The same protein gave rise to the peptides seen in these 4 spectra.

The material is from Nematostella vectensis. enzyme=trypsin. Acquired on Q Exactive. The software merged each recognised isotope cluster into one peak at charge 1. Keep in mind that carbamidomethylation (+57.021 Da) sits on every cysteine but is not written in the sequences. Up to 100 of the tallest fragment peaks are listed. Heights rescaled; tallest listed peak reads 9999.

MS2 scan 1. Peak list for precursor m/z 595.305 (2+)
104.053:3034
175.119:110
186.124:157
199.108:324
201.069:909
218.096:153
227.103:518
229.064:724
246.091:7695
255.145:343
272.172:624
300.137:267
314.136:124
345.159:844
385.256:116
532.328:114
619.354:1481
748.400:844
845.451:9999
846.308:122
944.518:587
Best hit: MNVPESFLPR
Estimated probability: 99%
Next best: none
Peak assignments: imm M (104.053); y1 (175.119); internal-PE-CO (199.108); a2 (218.096); internal-PE (227.103); b2-NH3 (229.064); b2 (246.091); y2-NH3 (255.145); y2 (272.172); internal-PES (314.136); b3 (345.159); y3 (385.256); y4 (532.328); y5 (619.354); y6 (748.400); y7 (845.451); y8 (944.518)

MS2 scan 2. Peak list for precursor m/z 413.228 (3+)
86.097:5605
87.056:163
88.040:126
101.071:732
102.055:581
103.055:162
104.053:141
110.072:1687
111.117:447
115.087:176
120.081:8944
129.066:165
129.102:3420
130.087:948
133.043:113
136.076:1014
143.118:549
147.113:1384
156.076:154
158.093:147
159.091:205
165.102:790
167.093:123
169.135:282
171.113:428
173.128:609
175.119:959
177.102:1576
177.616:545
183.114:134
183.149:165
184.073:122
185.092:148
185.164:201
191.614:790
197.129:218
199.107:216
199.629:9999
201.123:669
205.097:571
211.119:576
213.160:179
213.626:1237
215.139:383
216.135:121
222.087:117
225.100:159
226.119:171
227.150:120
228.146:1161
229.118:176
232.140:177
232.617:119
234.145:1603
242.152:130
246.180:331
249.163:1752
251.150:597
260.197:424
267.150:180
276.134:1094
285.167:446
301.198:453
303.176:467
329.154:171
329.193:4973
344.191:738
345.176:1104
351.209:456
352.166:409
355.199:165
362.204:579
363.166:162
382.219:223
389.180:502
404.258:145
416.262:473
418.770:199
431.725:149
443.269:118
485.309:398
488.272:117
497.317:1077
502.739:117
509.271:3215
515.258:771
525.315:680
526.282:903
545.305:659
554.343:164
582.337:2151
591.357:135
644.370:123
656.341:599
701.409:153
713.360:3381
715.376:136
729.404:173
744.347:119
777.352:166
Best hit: ARTPVGFFQSK
Estimated probability: 99%
Next best: none
Peak assignments: imm Q (101.071); imm F (120.081); y1-H2O (129.102); y1-NH3 (130.087); y1 (147.113); b3^2+ (165.102); internal-PV-CO (169.135); internal-TP-CO (171.113); internal-GF-CO (177.102); internal-PV (197.129); internal-TP (199.107); internal-GF (205.097); b2-NH3 (211.119); b4^2+ (213.626); y2-H2O (216.135); b2 (228.146); y2 (234.145); internal-FQ (276.134); a3 (301.198); b3 (329.193); y3-H2O (344.191); y3-NH3 (345.176); internal-GFF (352.166); internal-TPVG (355.199); y3 (362.204); internal-FQS (363.166); a5 (497.317); y4 (509.271); b5 (525.315); a6 (554.343); b6 (582.337); y5 (656.341); a7 (701.409); y6 (713.360); b7 (729.404)

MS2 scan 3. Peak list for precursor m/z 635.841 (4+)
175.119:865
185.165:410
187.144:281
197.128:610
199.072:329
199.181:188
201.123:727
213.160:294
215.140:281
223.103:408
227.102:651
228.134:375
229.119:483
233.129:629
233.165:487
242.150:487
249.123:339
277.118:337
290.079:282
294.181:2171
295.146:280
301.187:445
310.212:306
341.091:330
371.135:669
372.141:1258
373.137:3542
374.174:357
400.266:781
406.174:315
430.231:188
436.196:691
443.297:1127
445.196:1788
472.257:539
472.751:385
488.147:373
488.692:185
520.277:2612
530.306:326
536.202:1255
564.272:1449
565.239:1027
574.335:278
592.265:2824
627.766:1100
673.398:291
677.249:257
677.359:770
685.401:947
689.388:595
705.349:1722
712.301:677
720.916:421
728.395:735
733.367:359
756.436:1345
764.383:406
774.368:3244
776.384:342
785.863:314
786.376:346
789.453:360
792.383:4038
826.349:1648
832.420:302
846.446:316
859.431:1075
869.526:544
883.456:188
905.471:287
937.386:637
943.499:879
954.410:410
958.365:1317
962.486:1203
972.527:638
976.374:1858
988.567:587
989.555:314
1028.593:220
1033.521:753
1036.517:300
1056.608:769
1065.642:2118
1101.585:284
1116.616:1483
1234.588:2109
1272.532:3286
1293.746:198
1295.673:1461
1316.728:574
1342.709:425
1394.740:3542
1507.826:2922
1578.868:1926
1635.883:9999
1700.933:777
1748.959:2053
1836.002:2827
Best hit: RQCFLSLGALVNRITYQPEFK
Estimated probability: 99%
Next best: none
Peak assignments: internal-LV-CO (185.165); internal-IT-CO (187.144); internal-IT-H2O (197.128); internal-LS (201.123); internal-LV (213.160); internal-IT (215.140); b3^2+ (223.103); internal-PE (227.102); internal-LGA (242.150); internal-EF-CO (249.123); internal-EF (277.118); y2 (294.181); b3 (445.196); y4 (520.277); a4 (564.272); b4 (592.265); a5 (677.359); b5 (705.349); a6 (764.383); b6-H2O (774.368); b6 (792.383); b7 (905.471); b8 (962.486); b9 (1033.521); y10 (1295.673); y11 (1394.740); y12 (1507.826); y13 (1578.868); y14 (1635.883); y15 (1748.959); y16 (1836.002)

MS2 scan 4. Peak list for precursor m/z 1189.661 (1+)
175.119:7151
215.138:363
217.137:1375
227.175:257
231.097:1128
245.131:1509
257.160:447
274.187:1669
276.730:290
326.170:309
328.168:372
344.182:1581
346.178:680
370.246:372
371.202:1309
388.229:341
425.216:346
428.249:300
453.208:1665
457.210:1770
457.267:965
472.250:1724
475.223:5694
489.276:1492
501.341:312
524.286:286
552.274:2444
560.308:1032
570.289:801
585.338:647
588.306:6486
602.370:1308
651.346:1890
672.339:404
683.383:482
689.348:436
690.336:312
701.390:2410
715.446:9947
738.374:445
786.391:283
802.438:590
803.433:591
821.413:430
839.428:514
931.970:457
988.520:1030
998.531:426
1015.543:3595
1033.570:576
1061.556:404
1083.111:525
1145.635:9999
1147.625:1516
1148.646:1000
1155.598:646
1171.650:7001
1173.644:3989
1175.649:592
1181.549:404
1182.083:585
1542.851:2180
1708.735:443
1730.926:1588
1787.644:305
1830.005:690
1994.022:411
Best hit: MITEIITNVR
Estimated probability: 99%
Next best: none
Peak assignments: y1 (175.119); internal-IT (215.138); a2 (217.137); internal-II (227.175); internal-TE (231.097); b2 (245.131); y2 (274.187); internal-ITE-H2O (326.170); internal-ITE (344.182); b3 (346.178); y3 (388.229); internal-ITNV (428.249); internal-ITEI (457.267); b4 (475.223); y4 (489.276); a5 (560.308); b5-H2O (570.289); y5-NH3 (585.338); b5 (588.306); b6-H2O (683.383); b6 (701.390); y6 (715.446); b7 (802.438); b9-NH3 (998.531); b9 (1015.543); p-H2O (1171.650)

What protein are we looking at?
Vitellogenin (NEMVEDRAFT_v1g205229, A7S177).

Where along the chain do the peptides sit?
MITEIITNVR (404-413), RQCFLSLGALVNRITYQPEFK (514-534), MNVPESFLPR (735-744), ARTPVGFFQSK (1284-1294).

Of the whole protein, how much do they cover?
3% of the protein: 52 of 1488 residues.